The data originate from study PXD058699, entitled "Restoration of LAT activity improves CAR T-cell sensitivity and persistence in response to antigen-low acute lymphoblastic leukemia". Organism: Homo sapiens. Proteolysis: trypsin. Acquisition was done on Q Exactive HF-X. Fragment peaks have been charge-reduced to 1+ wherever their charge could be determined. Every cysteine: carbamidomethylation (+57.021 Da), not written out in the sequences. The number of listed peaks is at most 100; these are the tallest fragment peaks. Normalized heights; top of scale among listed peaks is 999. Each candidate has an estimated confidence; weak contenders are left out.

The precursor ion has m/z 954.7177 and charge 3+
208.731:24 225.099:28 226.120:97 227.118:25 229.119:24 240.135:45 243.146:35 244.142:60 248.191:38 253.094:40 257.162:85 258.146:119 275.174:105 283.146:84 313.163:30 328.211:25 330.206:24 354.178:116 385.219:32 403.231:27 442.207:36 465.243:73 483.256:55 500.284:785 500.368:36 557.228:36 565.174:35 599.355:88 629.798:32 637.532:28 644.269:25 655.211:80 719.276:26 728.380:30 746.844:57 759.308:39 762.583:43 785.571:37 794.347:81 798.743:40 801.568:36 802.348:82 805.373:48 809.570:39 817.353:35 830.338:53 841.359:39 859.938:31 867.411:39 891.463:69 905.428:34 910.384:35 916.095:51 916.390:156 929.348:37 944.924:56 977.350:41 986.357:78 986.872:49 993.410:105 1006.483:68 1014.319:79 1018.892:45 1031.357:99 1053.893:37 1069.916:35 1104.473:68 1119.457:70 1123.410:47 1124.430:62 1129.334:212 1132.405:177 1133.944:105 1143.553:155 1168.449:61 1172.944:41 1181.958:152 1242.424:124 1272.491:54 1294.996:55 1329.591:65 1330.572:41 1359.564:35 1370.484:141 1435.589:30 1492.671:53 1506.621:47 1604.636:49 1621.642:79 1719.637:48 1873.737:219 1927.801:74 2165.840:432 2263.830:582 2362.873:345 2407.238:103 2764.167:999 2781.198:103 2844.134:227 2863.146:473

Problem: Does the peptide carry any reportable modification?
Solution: Yes, it bears phosphorylation on S3.

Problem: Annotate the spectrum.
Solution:
275.174: y2+ +QK
403.231: y3+ +Q
500.284: y4+ +P
599.355: y5+ +V
891.463: y7+ +YE
1006.483: y8+ +D
1143.553: y9+ +H
629.798: y10++ +D
1329.591: y11+ +A
1492.671: y12+ +Y
746.844: y12++
867.411: y14++ +LQ
1104.473: y18++
244.142: b2+ +SR
655.211: b5+ +S[+79.9663]ED
1014.319: b8+ +EDD
1129.334: b9+ +D
565.174: b9++
1242.424: b10+ +L
1370.484: b11+ +Q
1719.637: b14+ +YAD
986.357: b16++ +HD
2263.830: b18+ +YE
1132.405: b18++
2362.873: b19+ +V
1181.958: b19++
257.162: y2-H2O+
258.146: y2-NH3+
385.219: y3-H2O+
483.256: y4-NH3+
802.348: y13-NH3++
227.118: b2-NH3+
313.163: b3-H3PO4+
442.207: b4-H3PO4+
557.228: b5-H3PO4+
1031.357: b9-H3PO4+
1272.491: b11-H3PO4+
1435.589: b12-H3PO4+
1506.621: b13-H3PO4+
1621.642: b14-H3PO4+
1873.737: b16-H3PO4+
977.350: b16-H2O++
1018.892: b17-H3PO4++
2165.840: b18-H3PO4+
1123.410: b18-H2O++
1172.944: b19-H2O++
225.099: DH-CO internal
226.120: PQ internal
229.119: DL internal
253.094: DH internal
354.178: PQQ internal

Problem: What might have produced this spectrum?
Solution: SRS[+79.9663]EDEDDDLQYADHDYEVPQQK 95%